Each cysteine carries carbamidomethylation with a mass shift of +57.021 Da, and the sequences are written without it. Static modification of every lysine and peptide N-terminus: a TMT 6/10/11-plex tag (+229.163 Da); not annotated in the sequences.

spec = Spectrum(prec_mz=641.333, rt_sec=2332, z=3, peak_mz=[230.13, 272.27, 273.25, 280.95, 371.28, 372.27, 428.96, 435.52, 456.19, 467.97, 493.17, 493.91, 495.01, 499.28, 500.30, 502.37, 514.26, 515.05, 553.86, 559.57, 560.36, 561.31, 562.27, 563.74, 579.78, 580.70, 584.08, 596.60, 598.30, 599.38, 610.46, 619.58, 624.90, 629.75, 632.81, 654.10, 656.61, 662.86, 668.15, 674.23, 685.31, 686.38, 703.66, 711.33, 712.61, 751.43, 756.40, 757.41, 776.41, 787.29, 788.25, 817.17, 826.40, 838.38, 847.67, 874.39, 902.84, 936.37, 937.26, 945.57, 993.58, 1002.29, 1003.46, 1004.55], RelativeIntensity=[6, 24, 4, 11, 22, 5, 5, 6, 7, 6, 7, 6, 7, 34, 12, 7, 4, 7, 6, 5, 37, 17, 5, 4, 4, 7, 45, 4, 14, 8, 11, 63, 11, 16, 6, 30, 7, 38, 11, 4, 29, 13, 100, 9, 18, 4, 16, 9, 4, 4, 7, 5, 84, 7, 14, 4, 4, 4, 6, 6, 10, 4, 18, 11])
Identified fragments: 272.27 (y2+), 371.28 (y3+), 372.27 (y3+ isotope), 456.19 (b2+), 499.28 (y4+), 500.30 (y4+ isotope), 502.37 (b7++), 584.08 (b8++), 598.30 (y5+), 610.46 (b9-H2O++), 619.58 (b9++), 662.86 (b10++), 685.31 (y6+ or y12++), 703.66 (b11-H2O++), 712.61 (b11++), 756.40 (y7+), 757.41 (y7+ isotope), 776.41 (b12++), 787.29 (b5+), 826.40 (b13++), 1003.46 (b7+), 1004.55 (b7+ isotope)
Best match: PEPSFSEYASVQVPR (confidence 99%)
Modifications: only the fixed ones | Formula: C84[13C]4H133N20[15N]O27 | Theoretical neutral mass: 1920.9784 Da | Bonds covered: 9 of 14 | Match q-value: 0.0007 | Stretches of unproven order: P1-E2, P3-F5, S6-E7, P14-R15

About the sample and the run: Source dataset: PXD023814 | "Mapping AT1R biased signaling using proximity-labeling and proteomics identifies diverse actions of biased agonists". Organism(s): Homo sapiens. Sample conditions: material: cells (streptavidin-enriched proximity-labeled proteins); genotype: doxycycline-inducible AT1R-APEX overexpression; extract: biotin-streptavidin enrichment; method: TMT multiplexed labeling, Orbitrap. Digestion of the proteins employed trypsin. MS2 fragmentation method: CID. Fragment masses are of low resolution, good to about 0.5 m/z.